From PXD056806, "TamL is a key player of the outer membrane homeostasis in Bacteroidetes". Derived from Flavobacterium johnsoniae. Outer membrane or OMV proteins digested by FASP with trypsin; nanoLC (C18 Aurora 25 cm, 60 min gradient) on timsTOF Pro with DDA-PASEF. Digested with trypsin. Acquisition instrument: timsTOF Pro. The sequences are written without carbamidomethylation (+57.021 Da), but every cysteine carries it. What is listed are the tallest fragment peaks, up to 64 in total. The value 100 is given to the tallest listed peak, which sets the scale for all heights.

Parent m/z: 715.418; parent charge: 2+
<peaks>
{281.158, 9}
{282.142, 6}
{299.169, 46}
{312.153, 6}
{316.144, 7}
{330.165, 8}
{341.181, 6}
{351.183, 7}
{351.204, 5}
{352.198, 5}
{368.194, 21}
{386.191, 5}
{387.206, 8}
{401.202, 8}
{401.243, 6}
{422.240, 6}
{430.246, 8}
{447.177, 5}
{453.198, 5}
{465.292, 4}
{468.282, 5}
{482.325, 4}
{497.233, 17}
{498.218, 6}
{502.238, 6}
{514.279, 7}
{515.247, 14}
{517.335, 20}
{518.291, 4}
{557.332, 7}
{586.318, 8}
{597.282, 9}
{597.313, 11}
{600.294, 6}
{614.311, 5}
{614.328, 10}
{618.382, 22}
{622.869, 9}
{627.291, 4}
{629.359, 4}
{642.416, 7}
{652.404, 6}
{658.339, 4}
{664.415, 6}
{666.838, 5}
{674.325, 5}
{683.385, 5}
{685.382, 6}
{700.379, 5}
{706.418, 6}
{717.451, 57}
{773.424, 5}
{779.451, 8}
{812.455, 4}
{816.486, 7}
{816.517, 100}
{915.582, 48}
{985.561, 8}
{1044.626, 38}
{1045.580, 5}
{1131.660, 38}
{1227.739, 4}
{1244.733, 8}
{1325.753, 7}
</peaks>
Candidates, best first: {"NALSEVVVTSLGIK": 0.99}
Formula: C63H112N16O21
Calculated monoisotopic mass: 1428.8188 Da
Matched intensity: 69%
Bond coverage: 8 of 13
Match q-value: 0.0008
Source protein: SusC-like TonB-dependent receptor (Fjoh_4559, A5FB67)
Order not fixed by the main ion series: N1-A2, S10-K14
Ion assignments: 281.158 [b3-H2O], 282.142 [b3-NH3], 299.169 [b3], 312.153 [internal LSE-H2O], 330.165 [internal LSE], 368.194 [b4-H2O], 401.202 [internal ALSE], 497.233 [b5-H2O], 498.218 [b5-NH3], 515.247 [b5], 517.335 [y5], 557.332 [y11-H2O²⁺], 586.318 [a6], 597.282 [b6-NH3], 614.311 [b6], 618.382 [y6], 622.869 [y12²⁺], 706.418 [prec-H2O²⁺], 717.451 [y7], 812.455 [b8], 816.517 [y8], 915.582 [y9], 1044.626 [y10], 1131.660 [y11], 1227.739 [y12-NH3], 1244.733 [y12]